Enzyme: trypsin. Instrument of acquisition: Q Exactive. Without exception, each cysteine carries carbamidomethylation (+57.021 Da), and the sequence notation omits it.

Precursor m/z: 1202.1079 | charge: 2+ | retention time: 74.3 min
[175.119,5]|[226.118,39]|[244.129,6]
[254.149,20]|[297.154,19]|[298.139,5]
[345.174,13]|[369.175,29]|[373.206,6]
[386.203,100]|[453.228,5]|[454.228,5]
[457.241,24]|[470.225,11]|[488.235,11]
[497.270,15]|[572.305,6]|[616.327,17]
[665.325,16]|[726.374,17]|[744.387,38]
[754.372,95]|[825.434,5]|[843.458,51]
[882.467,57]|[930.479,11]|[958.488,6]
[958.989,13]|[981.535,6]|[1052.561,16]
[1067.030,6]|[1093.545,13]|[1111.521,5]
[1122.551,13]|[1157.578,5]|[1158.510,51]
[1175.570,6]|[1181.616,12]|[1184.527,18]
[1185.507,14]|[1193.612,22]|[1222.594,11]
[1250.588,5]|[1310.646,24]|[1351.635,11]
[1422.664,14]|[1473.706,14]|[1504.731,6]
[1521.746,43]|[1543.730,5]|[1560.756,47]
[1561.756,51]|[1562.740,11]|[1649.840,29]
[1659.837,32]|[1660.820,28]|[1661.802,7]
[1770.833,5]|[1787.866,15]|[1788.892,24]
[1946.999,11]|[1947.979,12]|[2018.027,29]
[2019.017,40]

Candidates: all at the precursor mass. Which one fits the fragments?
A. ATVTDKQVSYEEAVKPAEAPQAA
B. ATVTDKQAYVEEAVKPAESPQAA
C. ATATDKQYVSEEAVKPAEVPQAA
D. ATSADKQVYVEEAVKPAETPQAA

Answer: A

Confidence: very high, 99%
Annotated peaks: 226.118 = int. PQ; 244.129 = int. DK; 254.149 = b3-H2O; 297.154 = int. APQ; 298.139 = int. PAE; 345.174 = int. TDK; 369.175 = y4-NH3; 373.206 = b4; 386.203 = y4; 457.241 = y5; 470.225 = b5-H2O; 488.235 = b5; 616.327 = b6; 726.374 = b7-H2O; 744.387 = b7; 754.372 = y8; 825.434 = b15²⁺; 843.458 = b8; 882.467 = y9; 930.479 = b9; 958.488 = y18²⁺; 958.989 = y18²⁺ iso1; 981.535 = y10; 1052.561 = y11; 1093.545 = b10; 1157.578 = b22²⁺; 1181.616 = y12; 1222.594 = b11; 1310.646 = y13; 1351.635 = b12; 1422.664 = b13; 1473.706 = y14; 1504.731 = b14-NH3; 1521.746 = b14; 1543.730 = y15-NH3; 1560.756 = y15; 1561.756 = y15 iso1; 1649.840 = b15; 1659.837 = y16; 1770.833 = y17-NH3; 1787.866 = y17; 1946.999 = b18; 2018.027 = b19; 2019.017 = b19 iso1